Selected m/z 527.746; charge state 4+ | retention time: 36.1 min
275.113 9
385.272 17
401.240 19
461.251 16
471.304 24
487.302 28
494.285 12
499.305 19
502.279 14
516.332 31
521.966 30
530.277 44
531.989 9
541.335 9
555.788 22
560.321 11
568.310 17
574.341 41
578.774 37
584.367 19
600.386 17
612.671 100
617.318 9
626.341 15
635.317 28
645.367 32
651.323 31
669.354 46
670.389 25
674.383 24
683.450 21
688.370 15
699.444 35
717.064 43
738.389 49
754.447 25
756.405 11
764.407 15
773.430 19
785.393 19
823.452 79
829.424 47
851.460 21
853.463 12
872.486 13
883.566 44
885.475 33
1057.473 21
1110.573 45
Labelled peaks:
- 516.332: y4
- 645.367: y5 +E
- 773.430: y6 +Q
- 1057.473: y8 +ME[+23.9581]
- 578.774: y9^2 +V
- 635.317: y10^2 +L
- 499.305: y4-NH3
- 756.405: y6-NH3
Candidates:
1. LMEYGNMLVMEQENVKR, carrying an aluminium ion in place of three protons (+23.958 Da) at an undetermined site: about even
Precursor neutral mass: 2106.955 Da

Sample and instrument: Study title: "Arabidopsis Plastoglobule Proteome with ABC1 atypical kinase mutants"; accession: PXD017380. Material from Arabidopsis thaliana was analysed. The sample: strain: Col-0; time: 2.5 weeks growth; medium: soil, 16 hour photoperiod. Cleaved with trypsin. Recorded on Q Exactive.